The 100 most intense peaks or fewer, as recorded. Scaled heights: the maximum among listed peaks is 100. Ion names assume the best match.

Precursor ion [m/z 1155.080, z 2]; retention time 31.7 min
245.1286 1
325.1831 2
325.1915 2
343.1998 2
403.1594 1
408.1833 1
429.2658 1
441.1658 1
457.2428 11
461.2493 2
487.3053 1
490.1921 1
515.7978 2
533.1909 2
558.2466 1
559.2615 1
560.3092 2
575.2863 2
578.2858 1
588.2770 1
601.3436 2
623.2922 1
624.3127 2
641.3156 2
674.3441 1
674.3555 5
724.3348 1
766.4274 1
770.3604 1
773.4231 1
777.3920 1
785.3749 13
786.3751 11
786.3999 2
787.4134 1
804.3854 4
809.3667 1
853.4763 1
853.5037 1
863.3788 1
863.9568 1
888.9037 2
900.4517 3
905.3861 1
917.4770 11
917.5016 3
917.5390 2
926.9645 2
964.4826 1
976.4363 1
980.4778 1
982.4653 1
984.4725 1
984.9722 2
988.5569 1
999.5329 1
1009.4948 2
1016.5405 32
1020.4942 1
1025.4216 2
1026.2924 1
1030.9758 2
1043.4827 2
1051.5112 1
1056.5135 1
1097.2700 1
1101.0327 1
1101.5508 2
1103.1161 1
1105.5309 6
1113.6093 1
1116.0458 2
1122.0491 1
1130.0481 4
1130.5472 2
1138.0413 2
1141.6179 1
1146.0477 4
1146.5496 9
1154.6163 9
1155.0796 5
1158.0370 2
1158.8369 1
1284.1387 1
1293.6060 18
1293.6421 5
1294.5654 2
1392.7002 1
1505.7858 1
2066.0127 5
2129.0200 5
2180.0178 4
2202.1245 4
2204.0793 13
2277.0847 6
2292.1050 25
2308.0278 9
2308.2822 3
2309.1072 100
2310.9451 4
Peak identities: y4 (487.3053) | y5 (601.3436) | y8 (980.4778) | y11 (1293.6060) | y12 (1392.7002) | y13 (1505.7858) | y16++ (926.9645) | y18 (2066.0127) | b3 (343.1998) | b4 (457.2428) | b6 (641.3156) | b7 (804.3854) | b8 (917.4770) | b9 (1016.5405) | b10 (1113.6093) | b3-H2O (325.1831) | b6-NH3 (624.3127) | b8-NH3 (900.4517) | b9-NH3 (999.5329) | a9 (988.5569) | p-H2O++ (1146.0477) | p-NH3++ (1146.5496) | p++ (1155.0796) | internal-PSYLV (560.3092)
Candidate sequences: {"(+57.02)-VSVNPSYLVPESDYTNNVVR": 0.70}
Observed mass: 2308.145 Da

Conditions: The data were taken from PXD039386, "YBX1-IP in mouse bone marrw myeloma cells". Organism: Mus musculus. Conditions of this sample: material: bone marrow myeloma cells; treatment: immunoprecipitation with anti-YBX1 antibody; extract: YBX1 immunoprecipitate, in-gel trypsin digest. Enzymatic digestion was performed using trypsin. Data were collected with CID fragmentation on Q Exactive HF.